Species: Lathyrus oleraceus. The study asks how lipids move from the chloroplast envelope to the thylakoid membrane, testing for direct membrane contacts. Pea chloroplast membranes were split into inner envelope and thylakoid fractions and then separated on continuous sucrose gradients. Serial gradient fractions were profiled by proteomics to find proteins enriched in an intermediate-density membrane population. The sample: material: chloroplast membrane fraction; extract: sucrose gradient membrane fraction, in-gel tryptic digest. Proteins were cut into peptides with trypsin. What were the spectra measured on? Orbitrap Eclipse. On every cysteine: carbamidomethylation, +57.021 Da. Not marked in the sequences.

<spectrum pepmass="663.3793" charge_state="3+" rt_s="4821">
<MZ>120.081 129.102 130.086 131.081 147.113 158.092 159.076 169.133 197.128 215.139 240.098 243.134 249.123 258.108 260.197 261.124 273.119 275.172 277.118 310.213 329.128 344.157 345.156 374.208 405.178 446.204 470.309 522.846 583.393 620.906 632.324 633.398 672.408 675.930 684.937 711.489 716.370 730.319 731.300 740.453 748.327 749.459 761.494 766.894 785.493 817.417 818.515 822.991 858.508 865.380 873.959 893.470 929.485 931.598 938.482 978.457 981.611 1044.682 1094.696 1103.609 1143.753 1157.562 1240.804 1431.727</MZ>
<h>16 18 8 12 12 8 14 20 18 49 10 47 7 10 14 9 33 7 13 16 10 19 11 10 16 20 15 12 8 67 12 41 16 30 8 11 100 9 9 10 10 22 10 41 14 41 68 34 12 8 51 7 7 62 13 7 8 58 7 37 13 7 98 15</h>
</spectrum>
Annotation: 147.113 is y1; 260.197 is y2; 633.398 is y5; 761.494 is y6; 818.515 is y7; 931.598 is y8; 1044.682 is y9; 522.846 is y9++; 1143.753 is y10; 1240.804 is y11; 620.906 is y11++; 684.937 is y12++; 749.459 is y13++; 822.991 is y14++; 858.508 is y15++; 159.076 is b2; 273.119 is b3; 344.157 is b4; 748.327 is b7; 129.102 is y1-H2O; 130.086 is y1-NH3; 740.453 is y13-H2O++; 730.319 is b7-H2O; 731.300 is b7-NH3; 131.081 is a2; 169.133 is int PV-CO; 197.128 is int PV; 240.098 is int EQ-H2O; 249.123 is int FE-CO; 258.108 is int EQ; 261.124 is int PY; 277.118 is int FE; 310.213 is int PVI; 374.208 is int PYI; 405.178 is int FEQ; 120.081 is imm. F
Top hit: TGNAFEQPVIIGKPYILK
Match confidence: near certain
Modified residues: none
Calculated monoisotopic mass: 1987.1142 Da
Explained intensity: 57%
Backbone bonds with an ion: 14 of 17
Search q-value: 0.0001